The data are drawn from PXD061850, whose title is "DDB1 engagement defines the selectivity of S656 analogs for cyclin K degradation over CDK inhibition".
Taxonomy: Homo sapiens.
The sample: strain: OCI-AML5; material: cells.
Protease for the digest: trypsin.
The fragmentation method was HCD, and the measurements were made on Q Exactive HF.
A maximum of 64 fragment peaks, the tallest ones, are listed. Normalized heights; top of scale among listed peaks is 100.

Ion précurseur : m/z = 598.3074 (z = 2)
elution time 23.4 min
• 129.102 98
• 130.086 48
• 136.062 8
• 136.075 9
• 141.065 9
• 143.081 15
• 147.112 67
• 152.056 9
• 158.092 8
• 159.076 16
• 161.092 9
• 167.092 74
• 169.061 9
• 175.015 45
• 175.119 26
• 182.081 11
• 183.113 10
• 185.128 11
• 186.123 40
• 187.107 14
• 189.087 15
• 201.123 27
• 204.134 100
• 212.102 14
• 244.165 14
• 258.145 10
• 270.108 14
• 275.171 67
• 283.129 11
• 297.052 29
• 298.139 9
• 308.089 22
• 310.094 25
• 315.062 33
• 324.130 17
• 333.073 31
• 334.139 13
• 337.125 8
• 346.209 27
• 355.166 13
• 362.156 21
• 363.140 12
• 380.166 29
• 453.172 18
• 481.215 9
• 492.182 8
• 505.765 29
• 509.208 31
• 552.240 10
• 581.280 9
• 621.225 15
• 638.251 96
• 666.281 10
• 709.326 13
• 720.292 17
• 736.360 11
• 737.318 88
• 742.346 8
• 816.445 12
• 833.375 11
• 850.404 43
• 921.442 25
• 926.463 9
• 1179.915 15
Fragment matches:
ion	m/z
y2	204.13
y1-18	129.10
b5	638.25
b6	737.32
y3	275.17
y1	147.11
y1-17	130.09
b7	850.40
y2-18	186.12
b4	509.21
y9^2	505.77
b3	380.17
y4	346.21
b8	921.44
b3-18	362.16
internal H(+57.02)EE	453.17
b6-17	720.29
internal H(+57.02)E	324.13
internal AA	143.08
b5-17	621.23
y2-17	187.11
a6	709.33
y8	816.45
b3-17	363.14
b7-17	833.38
internal LA	185.13
y3-17	258.15
internal H(+57.02)EEV	552.24
a4	481.22
b2-17	169.06
a2	158.09
b4-17	492.18
Best hit: ANH(+57.02)EEVLAAGK (prob. 0.70)
Neutral mass: 1194.600 Da